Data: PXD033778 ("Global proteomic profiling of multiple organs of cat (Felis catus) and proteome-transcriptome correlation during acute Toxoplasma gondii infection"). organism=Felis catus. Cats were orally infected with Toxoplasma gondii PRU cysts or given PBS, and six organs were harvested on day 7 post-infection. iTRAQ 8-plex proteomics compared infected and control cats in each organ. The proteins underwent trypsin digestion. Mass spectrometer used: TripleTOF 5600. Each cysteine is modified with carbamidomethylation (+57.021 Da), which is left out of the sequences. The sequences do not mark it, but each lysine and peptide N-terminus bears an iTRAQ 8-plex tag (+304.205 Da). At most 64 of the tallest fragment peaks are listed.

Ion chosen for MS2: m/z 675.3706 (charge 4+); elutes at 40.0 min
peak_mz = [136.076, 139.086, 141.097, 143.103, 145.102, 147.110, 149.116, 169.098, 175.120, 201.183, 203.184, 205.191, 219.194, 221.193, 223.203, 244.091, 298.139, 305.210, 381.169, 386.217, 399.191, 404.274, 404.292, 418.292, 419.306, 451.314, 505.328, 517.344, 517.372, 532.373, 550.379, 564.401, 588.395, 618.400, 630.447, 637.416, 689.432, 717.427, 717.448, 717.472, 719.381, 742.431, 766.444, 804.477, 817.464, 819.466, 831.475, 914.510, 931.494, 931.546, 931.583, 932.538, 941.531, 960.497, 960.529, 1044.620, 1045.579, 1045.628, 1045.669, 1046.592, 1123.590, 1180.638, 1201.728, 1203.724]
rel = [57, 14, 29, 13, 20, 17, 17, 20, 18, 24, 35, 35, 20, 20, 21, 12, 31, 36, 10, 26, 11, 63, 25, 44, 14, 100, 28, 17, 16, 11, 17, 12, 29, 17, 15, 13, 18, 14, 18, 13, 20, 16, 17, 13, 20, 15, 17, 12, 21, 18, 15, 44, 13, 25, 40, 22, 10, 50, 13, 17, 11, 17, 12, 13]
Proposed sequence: VLAENEYGIGLPAETAESVK [99%]
Mods: only the fixed ones | Elemental formula: C106[13C]14H196N28[15N]2O39 | Precursor error: -5.7 ppm | Cleavages seen: 11 of 19 | Protein match: Titin (TTN, A0ABI8A553) | Protein positions: 24168-24187 | Taxon: Felis catus | Measured neutral mass: 2697.453 Da
Assignments:
m/z 451.314: y1
m/z 550.379: y2
m/z 637.416: y3
m/z 404.274: b1
m/z 517.372: b2
m/z 588.395: b3
m/z 717.448: b4
m/z 831.475: b5
m/z 960.529: b6
m/z 1123.590: b7
m/z 1180.638: b8
m/z 532.373: y2-H2O
m/z 932.538: a6
m/z 298.139: PAE internal
m/z 136.076: immonium Y
m/z 305.210: whole tag